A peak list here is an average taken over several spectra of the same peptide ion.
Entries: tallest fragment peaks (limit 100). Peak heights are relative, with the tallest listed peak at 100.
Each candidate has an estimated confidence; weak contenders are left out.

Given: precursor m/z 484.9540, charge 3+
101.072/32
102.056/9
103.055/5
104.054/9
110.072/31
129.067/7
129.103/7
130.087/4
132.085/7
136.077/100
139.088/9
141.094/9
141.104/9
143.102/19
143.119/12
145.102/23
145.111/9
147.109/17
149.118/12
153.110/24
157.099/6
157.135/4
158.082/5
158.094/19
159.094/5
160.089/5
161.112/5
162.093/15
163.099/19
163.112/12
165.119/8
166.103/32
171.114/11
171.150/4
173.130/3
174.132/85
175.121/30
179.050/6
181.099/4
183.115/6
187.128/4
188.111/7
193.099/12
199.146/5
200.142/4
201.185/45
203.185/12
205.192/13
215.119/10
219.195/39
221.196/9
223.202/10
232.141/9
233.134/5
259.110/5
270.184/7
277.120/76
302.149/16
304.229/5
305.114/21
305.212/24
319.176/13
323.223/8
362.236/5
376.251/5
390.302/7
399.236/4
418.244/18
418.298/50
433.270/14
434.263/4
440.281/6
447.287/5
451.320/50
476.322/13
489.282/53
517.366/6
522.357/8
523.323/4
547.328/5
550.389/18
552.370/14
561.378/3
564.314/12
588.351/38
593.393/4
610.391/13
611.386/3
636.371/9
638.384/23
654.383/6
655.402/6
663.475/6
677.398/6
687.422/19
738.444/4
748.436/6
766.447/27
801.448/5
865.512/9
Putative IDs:
* (itraq8)-LGYQVVAVSGR: 99%
Calculated mass: 1451.8403 Da | Organism: Escherichia coli
Annotation: 175.12 = y1 | 232.14 = y2 | 319.18 = y3 | 160.09 = y3^2 | 418.24 = y4 | 489.28 = y5 | 588.35 = y6 | 687.42 = y7 | 418.30 = b1 | 638.38 = b3 | 766.45 = b4 | 865.51 = b5 | 158.09 = y1-NH3 | 215.12 = y2-NH3 | 302.15 = y3-NH3 | 399.24 = y8-H2O^2 | 748.44 = b4-H2O | 390.30 = a1 | 610.39 = a3 | 738.44 = a4 | 270.18 = internal-VVA | 101.07 = immonium Q | 136.08 = immonium Y | 305.21 = intact tag | 611.39 = a3+i

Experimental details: Taxon: Escherichia coli. Precursor fragmentation: HCD.